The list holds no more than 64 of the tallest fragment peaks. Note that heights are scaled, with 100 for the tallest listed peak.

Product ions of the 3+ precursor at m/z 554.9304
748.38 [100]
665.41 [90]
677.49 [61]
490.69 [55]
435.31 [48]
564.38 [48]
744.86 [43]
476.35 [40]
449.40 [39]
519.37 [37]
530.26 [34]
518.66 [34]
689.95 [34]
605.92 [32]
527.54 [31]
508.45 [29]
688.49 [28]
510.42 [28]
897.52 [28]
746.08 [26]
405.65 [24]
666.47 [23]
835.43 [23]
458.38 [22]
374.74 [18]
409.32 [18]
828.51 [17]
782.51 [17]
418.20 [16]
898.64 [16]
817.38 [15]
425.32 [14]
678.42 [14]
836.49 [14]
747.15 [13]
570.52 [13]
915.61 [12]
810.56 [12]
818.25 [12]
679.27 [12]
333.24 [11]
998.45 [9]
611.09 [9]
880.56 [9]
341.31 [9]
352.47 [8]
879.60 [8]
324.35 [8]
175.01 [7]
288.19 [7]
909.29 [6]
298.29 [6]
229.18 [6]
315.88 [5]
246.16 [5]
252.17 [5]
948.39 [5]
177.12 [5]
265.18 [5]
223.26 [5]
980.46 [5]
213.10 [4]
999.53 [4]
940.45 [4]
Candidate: REEDFASYTEFLR [firm]
Modified residues: none; Molecular formula: C74H107N19O25; Theoretical neutral mass: 1661.7686 Da; Mass error: +0.5 ppm; Intensity explained: 51%; Bond coverage: 8 of 12; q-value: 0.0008; Measured neutral mass: 1661.769 Da; Cleavage: one end was not made by the enzyme
Marked peaks:
- 288.19: y2
- 333.24: y5^2
- 374.74: b6^2
- 409.32: b7-H2O^2
- 418.20: b7^2 or y3-NH3
- 435.31: y3
- 458.38: y7^2
- 530.26: b4
- 564.38: y4
- 605.92: b10-H2O^2
- 665.41: y5
- 666.47: y5 iso1
- 688.49: b11^2
- 744.86: b12^2
- 748.38: b6
- 817.38: b7-H2O
- 828.51: y6
- 835.43: b7
- 836.49: b7 iso1
- 897.52: y7-H2O
- 898.64: y7-H2O iso1
- 915.61: y7
- 980.46: b8-H2O
- 998.45: b8
- 999.53: b8 iso1

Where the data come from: Sample origin: Arabidopsis thaliana. Enzyme used for proteolysis: trypsin. Spectrometer: LTQ Orbitrap Velos. Fragment m/z values are accurate only to about 0.5.